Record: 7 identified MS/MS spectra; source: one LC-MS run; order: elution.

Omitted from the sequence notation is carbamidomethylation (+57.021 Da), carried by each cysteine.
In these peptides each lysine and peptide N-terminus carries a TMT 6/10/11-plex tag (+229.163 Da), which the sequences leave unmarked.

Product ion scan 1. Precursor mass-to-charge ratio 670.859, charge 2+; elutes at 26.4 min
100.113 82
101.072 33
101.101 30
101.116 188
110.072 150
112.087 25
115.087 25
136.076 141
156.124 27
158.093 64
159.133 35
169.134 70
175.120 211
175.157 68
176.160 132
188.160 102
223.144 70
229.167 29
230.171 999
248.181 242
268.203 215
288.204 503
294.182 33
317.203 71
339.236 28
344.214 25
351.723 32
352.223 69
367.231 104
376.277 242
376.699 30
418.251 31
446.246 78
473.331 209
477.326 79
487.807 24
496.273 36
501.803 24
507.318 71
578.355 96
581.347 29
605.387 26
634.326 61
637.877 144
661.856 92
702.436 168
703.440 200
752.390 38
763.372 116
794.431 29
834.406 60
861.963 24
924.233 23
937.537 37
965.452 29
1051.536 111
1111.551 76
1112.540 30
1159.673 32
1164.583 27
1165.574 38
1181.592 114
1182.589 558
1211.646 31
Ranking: {"SETSEAMK": 0.90}
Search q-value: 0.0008; Protein match: Aminopeptidase (ANPEP, A0A669BEY0); Position in protein: 599-606; Organism: Oreochromis niloticus
Explained peaks: 230.171 whole tag, 376.277 y(1), 763.372 b(5), 578.355 y(3), 661.856 parent-H2O^2, 446.246 b(2), 507.318 y(2), 317.203 b(1), 634.326 b(4), 834.406 b(6), 418.251 a(2), 794.431 y(5), 965.452 b(7)

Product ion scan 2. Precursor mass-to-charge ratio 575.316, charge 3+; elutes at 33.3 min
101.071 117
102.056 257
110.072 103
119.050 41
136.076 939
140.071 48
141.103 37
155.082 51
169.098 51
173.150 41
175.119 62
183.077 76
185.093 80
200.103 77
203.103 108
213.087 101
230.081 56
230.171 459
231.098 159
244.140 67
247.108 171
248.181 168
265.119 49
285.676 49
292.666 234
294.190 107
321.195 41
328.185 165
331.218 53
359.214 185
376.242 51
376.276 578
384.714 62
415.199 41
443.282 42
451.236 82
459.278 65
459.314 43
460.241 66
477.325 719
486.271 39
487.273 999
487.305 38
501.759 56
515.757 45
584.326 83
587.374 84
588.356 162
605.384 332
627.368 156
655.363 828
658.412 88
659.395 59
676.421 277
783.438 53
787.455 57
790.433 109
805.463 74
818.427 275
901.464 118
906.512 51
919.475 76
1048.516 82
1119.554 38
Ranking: {"EQPAYTEAQTK": 0.99}
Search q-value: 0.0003; Protein match: Plectin b (plecb, A0A669E617); Position in protein: 4244-4254; Organism: Oreochromis niloticus
Explained peaks: 487.273 b(2), 136.076 imm Y, 655.363 b(4), 477.325 y(2), 376.276 y(1), 230.171 whole tag, 605.384 y(3), 676.421 y(4), 818.427 b(5), 102.056 imm E, 359.214 b(1), 247.108 int(YT-H2O), 588.356 y(3)-NH3, 231.098 int(TE), 627.368 a(4), 901.464 b(6)-H2O, 101.071 imm Q, 790.433 a(5), 203.103 int(TE-CO), 294.190 y(3)-H2O^2, 213.087 int(TE-H2O), 658.412 y(4)-H2O, 587.374 y(3)-H2O, 584.326 b(3), 1048.516 b(7), 200.103 int(AQ), 919.475 b(6), 805.463 y(5), 459.278 a(2), 659.395 y(4)-NH3, 787.455 y(5)-H2O, 331.218 a(1), 906.512 y(6), 169.098 int(PA), 265.119 int(YT), 459.314 y(2)-H2O, 1119.554 b(8), 141.103 int(PA-CO)

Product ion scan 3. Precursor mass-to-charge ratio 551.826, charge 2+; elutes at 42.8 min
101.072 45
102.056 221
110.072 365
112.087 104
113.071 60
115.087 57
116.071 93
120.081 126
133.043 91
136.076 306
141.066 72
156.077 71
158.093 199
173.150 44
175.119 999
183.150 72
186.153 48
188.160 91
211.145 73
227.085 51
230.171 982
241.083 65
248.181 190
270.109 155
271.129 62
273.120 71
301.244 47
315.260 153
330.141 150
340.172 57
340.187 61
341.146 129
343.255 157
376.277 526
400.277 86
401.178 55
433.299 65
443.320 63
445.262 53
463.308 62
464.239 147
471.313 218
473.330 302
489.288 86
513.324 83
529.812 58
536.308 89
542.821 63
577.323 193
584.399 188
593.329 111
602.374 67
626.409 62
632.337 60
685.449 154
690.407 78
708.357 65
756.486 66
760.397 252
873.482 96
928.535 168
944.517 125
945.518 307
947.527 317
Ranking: {"LGALTAGDR": 0.99}
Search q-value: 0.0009
Explained peaks: 175.119 y(1), 230.171 whole tag, 760.397 y(8), 471.313 b(3), 158.093 y(1)-NH3, 584.399 b(4), 928.535 b(8), 343.255 b(1), 685.449 b(5), 315.260 a(1), 330.141 y(3)-NH3, 112.087 imm R-NH3, 400.277 b(2), 273.120 y(2)-NH3, 756.486 b(6), 443.320 a(3), 542.821 parent-H2O^2, 632.337 y(6), 401.178 y(4)-NH3

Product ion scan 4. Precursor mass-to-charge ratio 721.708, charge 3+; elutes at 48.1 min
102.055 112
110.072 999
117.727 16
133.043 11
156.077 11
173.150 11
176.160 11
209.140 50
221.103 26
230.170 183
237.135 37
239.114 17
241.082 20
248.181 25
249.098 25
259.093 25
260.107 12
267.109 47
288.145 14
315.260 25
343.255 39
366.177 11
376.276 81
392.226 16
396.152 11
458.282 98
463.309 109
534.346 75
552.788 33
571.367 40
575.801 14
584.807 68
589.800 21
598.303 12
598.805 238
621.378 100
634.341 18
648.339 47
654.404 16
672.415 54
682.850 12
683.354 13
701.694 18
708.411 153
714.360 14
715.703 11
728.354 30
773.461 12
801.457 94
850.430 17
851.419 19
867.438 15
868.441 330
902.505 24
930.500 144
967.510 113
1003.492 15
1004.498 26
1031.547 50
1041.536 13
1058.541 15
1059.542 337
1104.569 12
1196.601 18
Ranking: {"IDLTEEEHVCSSASK": 0.99}
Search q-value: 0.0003
Explained peaks: 110.072 imm H, 1059.542 b(7), 868.441 y(6), 598.805 b(8)^2, 230.170 whole tag, 708.411 y(5), 930.500 b(6), 967.510 y(7), 102.055 imm E, 463.309 y(2), 621.378 y(4), 458.282 b(2), 801.457 b(5), 376.276 y(1), 534.346 y(3), 672.415 b(4), 1031.547 a(7), 209.140 int(HV-CO), 267.109 int(EH), 648.339 b(9)^2, 571.367 b(3), 343.255 b(1), 237.135 int(HV), 552.788 y(8)^2, 728.354 b(10)^2, 249.098 int(EH-H2O), 315.260 a(1), 259.093 int(EE), 902.505 a(6), 589.800 b(8)-H2O^2, 241.082 int(EE-H2O), 851.419 y(6)-NH3, 1196.601 b(8), 239.114 int(EH-CO), 850.430 y(6)-H2O, 654.404 b(4)-H2O, 1041.536 b(7)-H2O, 1104.569 y(8), 260.107 int(VC), 773.461 a(5), 396.152 int(EEH), 715.703 parent-H2O^3, 366.177 int(EHV), 133.043 imm C(cam)

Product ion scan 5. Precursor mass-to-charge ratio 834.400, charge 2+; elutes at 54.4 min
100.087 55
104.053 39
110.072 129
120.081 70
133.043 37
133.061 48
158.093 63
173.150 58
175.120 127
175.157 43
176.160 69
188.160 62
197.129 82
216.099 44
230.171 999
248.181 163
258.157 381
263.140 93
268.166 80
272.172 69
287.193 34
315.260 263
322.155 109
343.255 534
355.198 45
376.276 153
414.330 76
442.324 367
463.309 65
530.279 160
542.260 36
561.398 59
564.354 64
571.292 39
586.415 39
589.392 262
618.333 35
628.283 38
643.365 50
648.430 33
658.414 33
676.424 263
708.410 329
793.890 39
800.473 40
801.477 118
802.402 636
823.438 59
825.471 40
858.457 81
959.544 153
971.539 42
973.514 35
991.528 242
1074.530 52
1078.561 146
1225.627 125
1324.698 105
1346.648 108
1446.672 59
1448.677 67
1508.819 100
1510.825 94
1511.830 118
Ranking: {"GQDLSQIMEDM[+15.9949]R": 0.90}
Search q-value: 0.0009; Protein match: Keratin 18b (LOC100696071, I3KTF3); Position in protein: 250-261; Organism: Oreochromis niloticus
Explained peaks: 230.171 whole tag, 802.402 parent-CH4SO^2, 258.157 y(2)-CH4SO, 530.279 b(3), 175.120 y(1), 322.155 y(2), 1346.648 b(10), 858.457 b(6), 158.093 y(1)-NH3, 1074.530 y(9)-CH4SO, 643.365 b(4), 971.539 b(7), 104.053 imm M, 287.193 b(1)
Likely co-fragmented peptide: IVFSPADGSTSK (2+, m/z 833.98): 376.276 y(1), 442.324 b(2), 463.309 y(2), 564.354 y(3), 589.392 b(3), 676.424 b(4), 708.410 y(5), 823.438 y(6), 959.544 b(7), 991.528 y(8), 1078.561 y(9), 1225.627 y(10), 1324.698 y(11)

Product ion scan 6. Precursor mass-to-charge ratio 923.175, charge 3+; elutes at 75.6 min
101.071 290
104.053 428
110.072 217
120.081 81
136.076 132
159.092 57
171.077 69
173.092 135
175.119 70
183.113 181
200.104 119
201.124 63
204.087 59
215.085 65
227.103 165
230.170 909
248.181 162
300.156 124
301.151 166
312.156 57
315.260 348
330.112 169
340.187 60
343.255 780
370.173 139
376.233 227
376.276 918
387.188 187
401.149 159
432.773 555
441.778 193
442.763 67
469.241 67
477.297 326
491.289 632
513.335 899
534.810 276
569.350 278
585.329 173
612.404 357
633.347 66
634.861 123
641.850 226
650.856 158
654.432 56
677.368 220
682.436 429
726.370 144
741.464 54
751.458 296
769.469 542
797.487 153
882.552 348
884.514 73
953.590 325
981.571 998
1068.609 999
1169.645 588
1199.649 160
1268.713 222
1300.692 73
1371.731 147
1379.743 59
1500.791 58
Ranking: {"IPEISIADMTAQVTSPSGQVHK": 0.99}
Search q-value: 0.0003; Protein match: Filamin A (flna, I3KN85); Position in protein: 2066-2087; Organism: Oreochromis niloticus
Explained peaks: 1068.609 b(8), 981.571 y(7), 376.276 y(1), 230.170 whole tag, 513.335 y(2), 343.255 b(1), 491.289 y(7)^2, 1169.645 y(9), 769.469 b(5), 682.436 b(4), 104.053 imm M, 612.404 y(3), 315.260 a(1), 882.552 b(6), 953.590 b(7), 751.458 b(5)-H2O, 101.071 imm Q, 569.350 b(3), 534.810 y(8)^2, 1268.713 y(10), 110.072 imm H, 387.188 int(SIAD), 183.113 int(IS-H2O), 585.329 y(9)^2, 301.151 int(TAQ), 227.103 int(PE), 1199.649 b(9), 797.487 y(5), 1371.731 b(11), 370.173 int(PSGQ), 173.092 int(TA), 300.156 int(IAD), 634.861 y(10)^2, 200.104 int(AQ), 884.514 y(6), 1300.692 b(10), 469.241 int(PSGQV), 442.763 y(6)^2, 201.124 int(IS), 340.187 int(PEI), 1379.743 y(11)-NH3

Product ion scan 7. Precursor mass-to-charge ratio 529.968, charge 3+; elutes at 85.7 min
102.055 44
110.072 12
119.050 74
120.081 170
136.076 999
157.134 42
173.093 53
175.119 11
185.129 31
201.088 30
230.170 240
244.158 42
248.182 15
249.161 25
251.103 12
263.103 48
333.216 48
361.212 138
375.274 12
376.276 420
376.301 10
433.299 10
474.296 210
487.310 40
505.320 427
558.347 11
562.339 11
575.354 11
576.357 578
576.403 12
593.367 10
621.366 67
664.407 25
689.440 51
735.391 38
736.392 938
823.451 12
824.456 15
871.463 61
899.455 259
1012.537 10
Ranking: {"MLFDYLAEK": 0.99}
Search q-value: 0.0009; Protein match: Eukaryotic translation initiation factor 3 subunit E (eif3ea, A0A669DSZ0); Position in protein: 131-139; Organism: Oreochromis niloticus
Explained peaks: 136.076 imm Y, 736.392 b(4), 576.357 y(3), 505.320 y(2), 376.276 y(1), 899.455 b(5), 230.170 whole tag, 474.296 b(2), 120.081 imm F, 361.212 b(1), 621.366 b(3), 871.463 a(5), 173.093 int(AE-CO), 689.440 y(4), 333.216 a(1), 263.103 int(FD), 102.055 imm E, 157.134 int(LA-CO), 244.158 y(2)-H2O^2, 487.310 y(2)-H2O, 185.129 int(LA), 201.088 int(AE), 558.347 y(3)-H2O, 593.367 a(3), 1012.537 b(6)

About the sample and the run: Sample from Oreochromis niloticus niloticus. Tissue lysis in urea/SDS, reduction, alkylation, trypsin digestion, TMT labelling, pooling, high-pH reversed-phase fractionation, then nanoLC C18 with Q Exactive MS/MS (m/z 350-1300). Recorded for this sample: fraction: 5. For digestion, trypsin was used. Setup: Q Exactive, HCD.